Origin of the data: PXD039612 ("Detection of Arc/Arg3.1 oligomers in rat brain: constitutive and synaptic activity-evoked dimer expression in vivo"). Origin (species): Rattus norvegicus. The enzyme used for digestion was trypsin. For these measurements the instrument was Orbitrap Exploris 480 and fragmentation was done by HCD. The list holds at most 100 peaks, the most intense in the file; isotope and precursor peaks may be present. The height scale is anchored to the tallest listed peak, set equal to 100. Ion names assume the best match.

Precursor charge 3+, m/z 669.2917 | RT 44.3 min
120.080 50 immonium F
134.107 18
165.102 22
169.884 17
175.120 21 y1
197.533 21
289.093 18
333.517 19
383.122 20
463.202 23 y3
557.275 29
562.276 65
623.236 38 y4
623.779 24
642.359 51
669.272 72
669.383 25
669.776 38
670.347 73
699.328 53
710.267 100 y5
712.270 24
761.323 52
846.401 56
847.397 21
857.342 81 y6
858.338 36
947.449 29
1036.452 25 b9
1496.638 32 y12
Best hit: FQPHPGQEDLFSC(+57.02)C(+57.02)QR (0.90)
Mods: carbamidomethylation on C13 and carbamidomethylation on C14
Molecular formula: C85H124N26O27S2
Calculated monoisotopic mass: 2004.8571 Da
Mass error: -1.9 ppm
Intensity explained: 32%
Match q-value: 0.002
Species: Rattus norvegicus
Order not fixed by the main ion series: F1-H4, P5-D9, C14-Q15